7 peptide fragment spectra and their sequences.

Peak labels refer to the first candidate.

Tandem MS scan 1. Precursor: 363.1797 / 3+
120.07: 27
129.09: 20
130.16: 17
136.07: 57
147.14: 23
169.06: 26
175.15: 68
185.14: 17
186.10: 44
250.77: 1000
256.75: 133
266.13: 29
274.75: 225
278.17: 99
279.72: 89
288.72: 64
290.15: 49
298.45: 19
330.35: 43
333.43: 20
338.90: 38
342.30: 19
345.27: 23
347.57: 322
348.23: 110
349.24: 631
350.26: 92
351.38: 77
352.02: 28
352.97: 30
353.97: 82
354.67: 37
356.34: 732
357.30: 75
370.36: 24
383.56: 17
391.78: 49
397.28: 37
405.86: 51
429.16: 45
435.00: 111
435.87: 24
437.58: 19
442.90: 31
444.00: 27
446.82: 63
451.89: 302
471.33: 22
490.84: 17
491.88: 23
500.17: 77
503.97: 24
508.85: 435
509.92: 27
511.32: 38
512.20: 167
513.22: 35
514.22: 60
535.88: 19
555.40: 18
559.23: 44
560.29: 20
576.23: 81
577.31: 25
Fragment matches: 147.14 = y1+ +K, 278.17 = y2+ +M, 349.24 = y3+ +A, 512.20 = y4+ +Y, 256.75 = y4++, 451.89 = y7++ +KDF, 508.85 = y8++ +N, 186.10 = b2+ +AN, 429.16 = b4+ +KD, 576.23 = b5+ +F, 279.72 = b5-H2O++, 120.07 = immonium F, 136.07 = immonium Y, 350.26 = y3+ 13C, 513.22 = y4+ 13C, 577.31 = b5+ 13C
Proposed peptide: ANKDFYAMK, probability 99%

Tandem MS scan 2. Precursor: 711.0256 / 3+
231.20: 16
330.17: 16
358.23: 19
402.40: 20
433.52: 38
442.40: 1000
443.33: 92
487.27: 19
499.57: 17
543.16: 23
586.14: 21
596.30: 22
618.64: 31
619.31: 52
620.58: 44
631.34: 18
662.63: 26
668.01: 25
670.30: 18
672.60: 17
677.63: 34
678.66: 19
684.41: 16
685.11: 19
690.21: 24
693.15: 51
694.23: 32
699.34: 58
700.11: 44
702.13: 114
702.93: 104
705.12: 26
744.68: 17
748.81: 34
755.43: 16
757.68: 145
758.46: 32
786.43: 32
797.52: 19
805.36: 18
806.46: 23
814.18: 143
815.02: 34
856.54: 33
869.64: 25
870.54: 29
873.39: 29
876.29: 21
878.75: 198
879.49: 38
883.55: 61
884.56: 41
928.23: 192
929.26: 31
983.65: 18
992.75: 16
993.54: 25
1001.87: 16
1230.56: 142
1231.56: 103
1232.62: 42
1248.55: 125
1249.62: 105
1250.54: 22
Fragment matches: 402.40 = y4+, 786.43 = y7+ +NNR, 883.55 = y8+ +P, 442.40 = y8++, 677.63 = y12++, 757.68 = y13++ +C(+57.02), 814.18 = y14++ +L, 878.75 = y15++ +E, 928.23 = y16++ +V, 1248.55 = b10+, 873.39 = b7-H2O+, 1230.56 = b10-H2O+, 856.54 = b14-H2O++, 705.12 = prec-H2O+++, 884.56 = y8+ 13C, 1231.56 = b10-H2O+ 13C, 1249.62 = b10+ 13C
Proposed peptide: EFVELC(+57.02)LNKDPNNRPSAK, probability 99%

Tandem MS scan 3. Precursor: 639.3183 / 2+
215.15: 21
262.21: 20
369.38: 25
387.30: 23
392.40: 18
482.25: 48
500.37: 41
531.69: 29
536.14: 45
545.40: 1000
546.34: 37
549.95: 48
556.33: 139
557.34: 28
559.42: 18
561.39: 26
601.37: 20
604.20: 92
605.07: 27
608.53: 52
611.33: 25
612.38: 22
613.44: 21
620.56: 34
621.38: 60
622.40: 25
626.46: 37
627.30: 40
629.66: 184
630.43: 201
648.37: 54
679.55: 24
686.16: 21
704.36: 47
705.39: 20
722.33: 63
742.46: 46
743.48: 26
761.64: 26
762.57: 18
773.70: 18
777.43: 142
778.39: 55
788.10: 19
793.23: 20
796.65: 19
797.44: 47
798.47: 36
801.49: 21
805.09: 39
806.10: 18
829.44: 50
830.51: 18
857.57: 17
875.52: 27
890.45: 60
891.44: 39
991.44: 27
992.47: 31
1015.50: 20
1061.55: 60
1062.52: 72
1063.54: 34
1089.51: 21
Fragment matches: 556.33 = y6+, 742.46 = y7+ +W, 829.44 = y8+ +S, 992.47 = y9+ +Y, 1089.51 = y10+ +P, 545.40 = y10++, 722.33 = b6+, 704.36 = b6-H2O+, 630.43 = prec-H2O++, 557.34 = y6+ 13C, 705.39 = b6-H2O+ 13C, 743.48 = y7+ 13C, 830.51 = y8+ 13C
Proposed peptide: TSPYSWPGGVAR, probability 90%

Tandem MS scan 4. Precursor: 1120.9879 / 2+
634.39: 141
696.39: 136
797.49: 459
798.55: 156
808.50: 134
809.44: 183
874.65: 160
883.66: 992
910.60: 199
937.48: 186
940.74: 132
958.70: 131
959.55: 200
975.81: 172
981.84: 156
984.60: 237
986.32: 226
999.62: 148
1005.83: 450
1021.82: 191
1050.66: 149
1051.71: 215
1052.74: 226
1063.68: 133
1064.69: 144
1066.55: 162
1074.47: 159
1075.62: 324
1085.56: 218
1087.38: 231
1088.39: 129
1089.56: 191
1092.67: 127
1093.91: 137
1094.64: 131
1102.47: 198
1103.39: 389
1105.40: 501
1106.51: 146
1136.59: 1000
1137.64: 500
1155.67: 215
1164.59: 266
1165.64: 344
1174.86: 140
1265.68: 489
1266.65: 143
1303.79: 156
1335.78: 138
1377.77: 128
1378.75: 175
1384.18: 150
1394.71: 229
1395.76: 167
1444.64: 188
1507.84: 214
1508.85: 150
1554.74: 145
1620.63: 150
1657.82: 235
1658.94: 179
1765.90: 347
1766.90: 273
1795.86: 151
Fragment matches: 634.39 = y5+, 797.49 = y6+ +Y, 910.60 = y7+ +I, 1136.59 = y9+ +PE, 1265.68 = y10+ +E, 1394.71 = y11+ +E, 1554.74 = y12+ +C(+57.02), 1765.90 = y14+ +PN, 883.66 = y14++, 984.60 = y16++ +SD, 1064.69 = y17++ +C(+57.02), 1105.40 = b9+, 1444.64 = b12+ +PEI, 1795.86 = b15+ +YGM, 1087.38 = b9-H2O+, 798.55 = y6+ 13C, 1106.51 = b9+ 13C, 1137.64 = y9+ 13C, 1266.65 = y10+ 13C, 1395.76 = y11+ 13C, 1766.90 = y14+ 13C
Proposed peptide: LC(+57.02)SDPNC(+57.02)EEPEIYGMLWK, probability 99%

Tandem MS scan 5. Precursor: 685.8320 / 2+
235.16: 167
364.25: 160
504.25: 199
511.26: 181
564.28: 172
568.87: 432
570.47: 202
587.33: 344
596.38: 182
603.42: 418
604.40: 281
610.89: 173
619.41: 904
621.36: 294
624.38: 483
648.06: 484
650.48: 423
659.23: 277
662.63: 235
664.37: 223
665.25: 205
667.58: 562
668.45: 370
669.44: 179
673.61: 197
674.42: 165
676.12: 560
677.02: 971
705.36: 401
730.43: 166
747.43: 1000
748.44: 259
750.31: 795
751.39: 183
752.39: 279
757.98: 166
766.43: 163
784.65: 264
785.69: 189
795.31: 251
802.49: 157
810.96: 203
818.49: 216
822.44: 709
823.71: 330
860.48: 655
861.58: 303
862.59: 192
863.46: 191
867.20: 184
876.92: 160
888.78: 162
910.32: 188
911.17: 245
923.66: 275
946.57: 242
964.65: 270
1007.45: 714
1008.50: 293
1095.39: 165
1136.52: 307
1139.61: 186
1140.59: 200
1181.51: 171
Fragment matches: 619.41 = y5+, 747.43 = y6+ +Q, 860.48 = y7+ +L, 1007.45 = y8+ +F, 1136.52 = y9+ +E, 568.87 = y9++, 650.48 = y10++ +Y, 235.16 = b2+ +AY, 364.25 = b3+ +E, 511.26 = b4+ +F, 624.38 = b5+ +L, 752.39 = b6+ +Q, 1095.39 = b9+ +DDL, 596.38 = a5+, 504.25 = y4+ or y8++, 677.02 = prec-H2O++, 748.44 = y6+ 13C, 861.58 = y7+ 13C, 1008.50 = y8+ 13C
Proposed peptide: AYEFLQDDLTR, probability 99%

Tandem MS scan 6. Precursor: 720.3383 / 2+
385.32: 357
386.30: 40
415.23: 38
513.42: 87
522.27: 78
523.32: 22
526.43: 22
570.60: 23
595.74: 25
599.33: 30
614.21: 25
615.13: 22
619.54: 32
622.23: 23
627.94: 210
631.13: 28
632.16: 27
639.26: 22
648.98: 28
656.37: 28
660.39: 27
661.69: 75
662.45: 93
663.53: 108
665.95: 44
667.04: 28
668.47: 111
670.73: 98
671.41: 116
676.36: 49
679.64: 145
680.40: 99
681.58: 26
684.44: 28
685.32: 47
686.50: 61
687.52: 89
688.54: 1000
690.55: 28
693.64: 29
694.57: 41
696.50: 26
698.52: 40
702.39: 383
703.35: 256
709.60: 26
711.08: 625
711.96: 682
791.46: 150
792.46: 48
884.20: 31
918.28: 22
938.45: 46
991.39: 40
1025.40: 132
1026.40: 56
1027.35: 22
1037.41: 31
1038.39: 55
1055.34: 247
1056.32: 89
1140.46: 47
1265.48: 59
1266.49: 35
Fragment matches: 385.32 = y3+ +PIR, 522.27 = y4+ +H, 791.46 = y7+ +APT, 938.45 = y8+ +M(+15.99), 1025.40 = y9+ +S, 513.42 = y9++, 1140.46 = y10+ +D, 627.94 = y11++ +N, 663.53 = y12++ +A, 415.23 = b4+, 918.28 = b9+, 1055.34 = b10+ +H, 1265.48 = b12+ +PI, 631.13 = b6-H2O+, 1037.41 = b10-H2O+, 1038.39 = b10-NH3+, 711.08 = prec-H2O++, 386.30 = y3+ 13C, 523.32 = y4+ 13C, 792.46 = y7+ 13C, 1026.40 = y9+ 13C, 1056.32 = b10+ 13C, 1266.49 = b12+ 13C
Proposed peptide: NANDSM(+15.99)APTHPIR, probability 99%

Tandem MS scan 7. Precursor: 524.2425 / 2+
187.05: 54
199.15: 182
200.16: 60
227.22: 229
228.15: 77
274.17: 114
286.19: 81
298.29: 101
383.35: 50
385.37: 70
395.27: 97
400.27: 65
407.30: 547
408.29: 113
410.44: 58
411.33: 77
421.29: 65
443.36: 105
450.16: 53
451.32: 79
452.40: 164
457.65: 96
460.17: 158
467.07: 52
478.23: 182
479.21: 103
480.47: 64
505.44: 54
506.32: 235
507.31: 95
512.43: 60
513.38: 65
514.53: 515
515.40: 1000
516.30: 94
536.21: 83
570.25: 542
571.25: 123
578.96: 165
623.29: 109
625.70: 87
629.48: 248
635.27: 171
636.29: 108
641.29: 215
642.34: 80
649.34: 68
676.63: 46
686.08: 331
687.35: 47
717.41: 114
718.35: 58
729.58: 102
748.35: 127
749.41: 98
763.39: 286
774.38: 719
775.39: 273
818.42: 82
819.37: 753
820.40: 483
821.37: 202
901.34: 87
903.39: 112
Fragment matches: 407.30 = y3+ +PYK, 570.25 = y4+ +Y, 717.41 = y5+ +F, 774.38 = y6+ +G, 903.39 = y7+ +E, 452.40 = y7++, 274.17 = b3+ +SGE, 478.23 = b5+ +GF, 641.29 = b6+ +Y, 901.34 = b8+ +PY, 460.17 = b5-H2O+, 623.29 = b6-H2O+, 450.16 = a5+, 515.40 = prec-H2O++, 408.29 = y3+ 13C, 571.25 = y4+ 13C, 642.34 = b6+ 13C, 718.35 = y5+ 13C, 775.39 = y6+ 13C
Proposed peptide: SGEGFYPYK, probability 99%

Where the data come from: The specimen is from Magallana gigas. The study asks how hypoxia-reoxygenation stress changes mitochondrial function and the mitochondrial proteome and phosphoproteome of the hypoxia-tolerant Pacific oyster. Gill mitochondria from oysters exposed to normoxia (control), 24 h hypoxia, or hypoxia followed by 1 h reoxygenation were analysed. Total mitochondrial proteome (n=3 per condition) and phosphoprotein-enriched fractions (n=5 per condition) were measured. Protease for the digest: trypsin. The fragment scans are low resolution (about ±0.5 m/z).